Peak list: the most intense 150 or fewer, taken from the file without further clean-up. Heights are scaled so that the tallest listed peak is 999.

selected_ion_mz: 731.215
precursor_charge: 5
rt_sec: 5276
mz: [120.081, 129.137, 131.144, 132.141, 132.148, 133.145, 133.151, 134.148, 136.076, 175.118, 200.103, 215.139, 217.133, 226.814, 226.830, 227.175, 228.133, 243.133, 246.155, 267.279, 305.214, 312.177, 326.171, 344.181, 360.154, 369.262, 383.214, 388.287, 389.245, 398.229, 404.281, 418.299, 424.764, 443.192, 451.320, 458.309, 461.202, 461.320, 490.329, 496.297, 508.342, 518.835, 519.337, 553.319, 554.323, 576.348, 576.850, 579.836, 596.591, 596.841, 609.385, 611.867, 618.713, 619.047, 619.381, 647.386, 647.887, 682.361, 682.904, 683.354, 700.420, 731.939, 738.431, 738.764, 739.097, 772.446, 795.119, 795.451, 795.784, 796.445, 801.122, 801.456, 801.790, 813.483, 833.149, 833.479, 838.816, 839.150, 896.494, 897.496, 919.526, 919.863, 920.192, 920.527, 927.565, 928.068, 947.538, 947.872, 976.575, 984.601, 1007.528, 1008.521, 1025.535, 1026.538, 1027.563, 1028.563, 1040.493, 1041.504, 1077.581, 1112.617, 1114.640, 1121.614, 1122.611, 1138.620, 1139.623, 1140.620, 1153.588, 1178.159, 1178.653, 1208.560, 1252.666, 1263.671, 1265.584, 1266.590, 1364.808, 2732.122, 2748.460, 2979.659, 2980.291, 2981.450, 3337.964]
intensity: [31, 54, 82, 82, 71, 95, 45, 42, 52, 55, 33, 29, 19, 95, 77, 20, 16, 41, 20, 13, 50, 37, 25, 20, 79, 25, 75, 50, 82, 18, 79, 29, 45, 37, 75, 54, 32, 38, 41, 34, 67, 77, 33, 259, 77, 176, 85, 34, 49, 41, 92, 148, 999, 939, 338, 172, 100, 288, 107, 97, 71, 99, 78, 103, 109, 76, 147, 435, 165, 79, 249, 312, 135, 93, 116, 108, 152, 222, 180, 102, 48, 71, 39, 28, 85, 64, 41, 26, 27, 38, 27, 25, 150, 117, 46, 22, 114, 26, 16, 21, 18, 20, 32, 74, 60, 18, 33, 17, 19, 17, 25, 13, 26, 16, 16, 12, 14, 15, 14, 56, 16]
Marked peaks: 120.081 (imm(F)); 129.137 (reporter); 131.144 (reporter); 132.141 (reporter); 132.148 (reporter); 133.145 (reporter); 133.151 (reporter); 134.148 (reporter); 175.118 (y1); 200.103 (AAG internal); 215.139 (TL internal); 227.175 (LL internal); 243.133 (LE internal); 305.214 (intact tag); 312.177 (y2); 326.171 (LET-H2O internal); 344.181 (LET internal); 360.154 (PFD internal); 369.262 (b1²⁺); 383.214 (y3); 398.229 (y7²⁺); 461.202 (PFDT internal); 461.320 (b3²⁺); 490.329 (GK[+304.2071] internal); 496.297 (y4); 518.835 (b4²⁺); 519.337 (b4²⁺ 13C); 553.319 (y5); 554.323 (y5 13C); 576.348 (b5²⁺); 576.850 (b5²⁺ 13C); 611.867 (b6²⁺); 618.713 (b10³⁺); 619.047 (b10³⁺ 13C); 619.381 (b10³⁺ 13C2); 647.386 (b7²⁺); 647.887 (b7²⁺ 13C); 682.361 (y6); 682.904 (b8²⁺); 738.431 (b13³⁺); 738.764 (b13³⁺ 13C); 739.097 (b13³⁺ 13C2); 795.451 (y7); 801.122 (b15³⁺); 801.456 (b15³⁺ 13C); 801.790 (b15³⁺ 13C2); 838.816 (b16³⁺); 839.150 (b16³⁺ 13C); 896.494 (y8); 897.496 (y8 13C); 919.526 (b18³⁺); 919.863 (b18³⁺ 13C); 920.192 (b18³⁺ 13C2); 920.527 (b18³⁺ 13C3); 927.565 (b10²⁺); 928.068 (b10²⁺ 13C); 1007.528 (y9-H2O); 1025.535 (y9); 1026.538 (y9 13C); 1138.620 (y10); 1139.623 (y10 13C); 1140.620 (y10 13C2); 1364.808 (b8)
Peptide matches: {"[+304.2071]-K[+304.2071]AIDDAAAGK[+304.2071]PFDTSLLETLEGLAHR": "very high, 99%"}
Modified residues: a TMTpro tag on the N-terminus, a TMTpro tag on K1 and a TMTpro tag on K10; Chemical formula: C144[13C]21H270N36[15N]6O49; Monoisotopic mass: 3651.0453 Da; Bond coverage: 20 of 25; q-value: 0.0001

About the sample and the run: Digestion: trypsin. Instrument of acquisition: Orbitrap Fusion Lumos.